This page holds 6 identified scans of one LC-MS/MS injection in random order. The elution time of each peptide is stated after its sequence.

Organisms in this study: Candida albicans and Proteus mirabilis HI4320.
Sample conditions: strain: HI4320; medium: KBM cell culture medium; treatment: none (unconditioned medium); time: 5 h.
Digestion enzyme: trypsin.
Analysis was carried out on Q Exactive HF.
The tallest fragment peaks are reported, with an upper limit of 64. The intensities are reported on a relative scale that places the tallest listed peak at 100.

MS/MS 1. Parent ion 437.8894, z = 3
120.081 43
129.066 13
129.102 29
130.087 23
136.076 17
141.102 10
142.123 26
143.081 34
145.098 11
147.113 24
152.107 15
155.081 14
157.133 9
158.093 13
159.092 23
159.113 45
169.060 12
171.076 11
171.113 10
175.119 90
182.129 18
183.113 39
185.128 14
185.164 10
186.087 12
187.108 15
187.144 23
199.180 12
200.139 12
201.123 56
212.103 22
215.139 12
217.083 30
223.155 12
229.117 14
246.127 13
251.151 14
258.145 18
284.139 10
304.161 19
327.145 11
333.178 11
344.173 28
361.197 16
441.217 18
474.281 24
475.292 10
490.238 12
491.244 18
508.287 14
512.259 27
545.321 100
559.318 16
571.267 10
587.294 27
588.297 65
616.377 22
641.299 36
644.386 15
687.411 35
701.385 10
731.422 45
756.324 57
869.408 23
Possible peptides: {"LTDLLDEAHER": "near certain"}
Peak identities: 158.093 y1-NH3, 175.119 y1, 187.144 a2, 215.139 b2, 304.161 y2, 441.217 y3, 512.259 y4, 641.299 y5, 756.324 y6, 869.408 y7
Elution time: 48.5 minutes

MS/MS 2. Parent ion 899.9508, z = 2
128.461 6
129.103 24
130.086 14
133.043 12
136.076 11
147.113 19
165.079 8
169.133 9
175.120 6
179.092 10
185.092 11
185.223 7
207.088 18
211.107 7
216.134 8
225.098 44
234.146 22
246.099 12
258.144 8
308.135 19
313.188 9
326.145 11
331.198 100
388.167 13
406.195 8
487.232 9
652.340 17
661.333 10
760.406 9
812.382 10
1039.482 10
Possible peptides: {"HSTLGGVC[+57.0215]LNVGC[+57.0215]IPSK": "near certain"}
Peak identities: 129.103 y1-H2O, 130.086 y1-NH3, 133.043 immonium C(cam), 147.113 y1, 185.092 int PS, 207.088 b2-H2O, 216.134 y2-H2O, 225.098 b2, 234.146 y2, 308.135 b3-H2O, 313.188 y3-H2O, 326.145 b3, 331.198 y3, 388.167 int C[+57.0215]LN, 487.232 int VC[+57.0215]LN, 652.340 b7, 661.333 y6, 760.406 y7, 812.382 b8
Elution time: 75.5 minutes

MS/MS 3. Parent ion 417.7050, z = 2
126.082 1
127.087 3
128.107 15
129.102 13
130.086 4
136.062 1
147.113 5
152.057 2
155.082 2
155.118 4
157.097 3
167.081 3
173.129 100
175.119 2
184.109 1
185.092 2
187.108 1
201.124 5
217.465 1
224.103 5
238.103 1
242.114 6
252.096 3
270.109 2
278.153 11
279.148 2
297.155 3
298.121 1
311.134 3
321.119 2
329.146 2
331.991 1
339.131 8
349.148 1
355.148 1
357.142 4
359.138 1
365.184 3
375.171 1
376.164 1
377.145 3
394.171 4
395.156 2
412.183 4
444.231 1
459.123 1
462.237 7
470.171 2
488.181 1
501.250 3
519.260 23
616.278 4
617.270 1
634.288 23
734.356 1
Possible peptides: {"TVDGPSMK": "near certain"}
Peak identities: 127.087 int GP-CO, 129.102 y1-H2O, 130.086 y1-NH3, 147.113 y1, 155.082 int GP, 157.097 int PS-CO, 167.081 int PS-H2O, 173.129 a2, 185.092 int PS, 201.124 b2, 224.103 int GPS-H2O, 242.114 int GPS, 270.109 int DGP, 278.153 y2, 357.142 int DGPS, 365.184 y3, 444.231 y4-H2O, 462.237 y4, 501.250 y5-H2O, 519.260 y5, 616.278 y6-H2O, 617.270 y6-NH3, 634.288 y6
Elution time: 16.9 minutes

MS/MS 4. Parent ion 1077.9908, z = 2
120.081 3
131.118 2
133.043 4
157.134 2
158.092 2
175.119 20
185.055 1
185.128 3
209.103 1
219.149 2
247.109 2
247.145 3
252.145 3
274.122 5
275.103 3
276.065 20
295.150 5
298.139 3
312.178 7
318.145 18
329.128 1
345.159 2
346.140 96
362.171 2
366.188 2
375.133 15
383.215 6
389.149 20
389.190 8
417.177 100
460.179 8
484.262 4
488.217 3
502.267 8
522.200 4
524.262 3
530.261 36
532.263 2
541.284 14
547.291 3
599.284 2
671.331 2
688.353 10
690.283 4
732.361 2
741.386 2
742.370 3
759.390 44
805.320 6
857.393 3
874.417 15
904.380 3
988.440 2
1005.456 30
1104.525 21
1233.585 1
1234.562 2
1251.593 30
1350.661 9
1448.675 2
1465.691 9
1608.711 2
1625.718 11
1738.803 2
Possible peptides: {"[-17.0265]-QYAALC[+57.0215]DVFVMDAFGTAHR": "near certain"}
Peak identities: 120.081 immonium F, 133.043 immonium C(cam), 157.134 int AL-CO, 158.092 y1-NH3, 175.119 y1, 185.128 int AL, 209.103 int AH, 219.149 int VF-CO, 247.109 a2, 247.145 int VF, 274.122 int LC[+57.0215], 275.103 b2, 276.065 int C[+57.0215]D, 295.150 y2-NH3, 312.178 y2, 318.145 a3, 345.159 int ALC[+57.0215], 346.140 b3, 362.171 int DVF, 366.188 y3-NH3, 375.133 int C[+57.0215]DV, 383.215 y3, 389.149 int LC[+57.0215]D, 417.177 b4, 484.262 y4, 488.217 int LC[+57.0215]DV, 502.267 a5, 522.200 int C[+57.0215]DVF, 524.262 y5-NH3, 530.261 b5, 541.284 y5, 671.331 y6-NH3, 688.353 y6, 741.386 y7-H2O, 742.370 y7-NH3, 759.390 y7, 805.320 b7, 857.393 y8-NH3, 874.417 y8, 904.380 b8, 1005.456 y9, 1104.525 y10, 1233.585 y11-H2O, 1234.562 y11-NH3, 1251.593 y11, 1350.661 y12, 1448.675 y13-NH3, 1465.691 y13, 1625.718 y14, 1738.803 y15
Elution time: 169.9 minutes

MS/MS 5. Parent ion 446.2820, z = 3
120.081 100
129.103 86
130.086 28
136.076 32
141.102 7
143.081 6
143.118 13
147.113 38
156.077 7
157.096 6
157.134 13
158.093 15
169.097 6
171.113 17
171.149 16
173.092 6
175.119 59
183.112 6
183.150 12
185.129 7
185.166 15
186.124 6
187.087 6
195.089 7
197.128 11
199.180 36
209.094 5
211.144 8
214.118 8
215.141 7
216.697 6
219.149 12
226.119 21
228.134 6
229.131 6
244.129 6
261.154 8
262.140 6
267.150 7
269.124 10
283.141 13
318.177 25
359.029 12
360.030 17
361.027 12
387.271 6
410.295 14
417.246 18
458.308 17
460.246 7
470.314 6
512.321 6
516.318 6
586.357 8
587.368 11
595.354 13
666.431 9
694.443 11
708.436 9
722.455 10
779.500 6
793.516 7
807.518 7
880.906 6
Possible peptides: {"LIERPIVVVGNK": "near certain"}
Peak identities: 129.103 y1-H2O, 130.086 y1-NH3, 147.113 y1, 199.180 a2, 244.129 y2-NH3, 261.154 y2, 318.177 y3, 417.246 y4, 512.321 b4, 516.318 y5, 722.455 b6
Elution time: 47.2 minutes

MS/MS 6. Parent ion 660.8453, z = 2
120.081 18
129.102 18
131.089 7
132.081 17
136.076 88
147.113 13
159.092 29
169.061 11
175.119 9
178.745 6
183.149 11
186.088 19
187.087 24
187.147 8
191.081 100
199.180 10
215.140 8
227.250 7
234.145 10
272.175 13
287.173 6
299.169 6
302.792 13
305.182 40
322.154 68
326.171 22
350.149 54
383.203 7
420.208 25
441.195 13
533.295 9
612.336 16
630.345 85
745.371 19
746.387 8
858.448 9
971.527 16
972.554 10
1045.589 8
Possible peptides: {"YWLIDPLDGTK": "near certain"}
Peak identities: 129.102 y1-H2O, 136.076 immonium Y, 147.113 y1, 159.092 immonium W, 287.173 y3-H2O, 305.182 y3, 322.154 a2, 326.171 int IDP, 350.149 b2, 420.208 y4, 441.195 int DPLD, 533.295 y5, 612.336 y6-H2O, 630.345 y6, 745.371 y7, 858.448 y8
Elution time: 146.0 minutes